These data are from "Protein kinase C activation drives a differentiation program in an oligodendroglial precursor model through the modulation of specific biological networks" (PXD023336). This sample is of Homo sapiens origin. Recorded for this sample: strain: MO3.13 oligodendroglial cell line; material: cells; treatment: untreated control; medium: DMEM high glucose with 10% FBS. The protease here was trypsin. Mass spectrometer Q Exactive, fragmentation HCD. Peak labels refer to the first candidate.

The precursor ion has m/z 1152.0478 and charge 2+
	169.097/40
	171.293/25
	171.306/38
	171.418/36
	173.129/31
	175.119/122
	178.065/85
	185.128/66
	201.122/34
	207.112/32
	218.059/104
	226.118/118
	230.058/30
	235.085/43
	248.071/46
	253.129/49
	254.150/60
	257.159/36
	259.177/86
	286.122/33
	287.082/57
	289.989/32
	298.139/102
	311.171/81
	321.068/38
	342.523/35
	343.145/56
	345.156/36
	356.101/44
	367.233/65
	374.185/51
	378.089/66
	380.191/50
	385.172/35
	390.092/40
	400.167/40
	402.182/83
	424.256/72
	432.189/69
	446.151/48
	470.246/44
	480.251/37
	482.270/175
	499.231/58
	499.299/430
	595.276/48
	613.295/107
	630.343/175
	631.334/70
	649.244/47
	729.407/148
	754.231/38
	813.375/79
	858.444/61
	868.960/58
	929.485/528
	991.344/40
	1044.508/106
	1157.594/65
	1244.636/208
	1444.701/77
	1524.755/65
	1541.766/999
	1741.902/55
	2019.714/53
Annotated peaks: 175.119 [y1 +R] | 499.299 [y4 +PQV] | 630.343 [y5 +M] | 729.407 [y6 +V] | 858.444 [y7 +E] | 929.485 [y8 +A] | 1044.508 [y9 +D] | 1157.594 [y10 +L] | 1244.636 [y11 +S] | 1444.701 [y13 +AE] | 1541.766 [y14 +P] | 1741.902 [y16 +SL] | 185.128 [b2 +AL] | 402.182 [b4 +GC[+57.0215]] | 649.244 [b6 +C[+57.0215]S] | 257.159 [y2-17] | 482.270 [y4-17] | 1524.755 [y14-17] | 374.185 [a4] | 169.097 [int(PA)] | 173.129 [int(SL-28)] | 201.122 [int(SL)] | 218.059 [int(GC[+57.0215])] | 226.118 [int(PQ)] | 230.058 [int(C[+57.0215]S-18)] | 248.071 [int(C[+57.0215]S)] | 298.139 [int(PAE)] | 321.068 [int(C[+57.0215]C[+57.0215])] | 378.089 [int(GC[+57.0215]C[+57.0215])] | 385.172 [int(PAES)]
First choice: ALGC[+57.0215]C[+57.0215]SLPAESLDAEVMPQVR (prob. 99%)
Modifications: carbamidomethylation on C4 and carbamidomethylation on C5
Chemical formula: C95H159N27O33S3
Precursor mass error: +2.4 ppm
Share of listed intensity explained: 69%
Bond coverage: 15 of 20
Protein's organism: Homo sapiens
Stretches of unproven order: A1-L2, G3-C4, A9-E10, P18-V20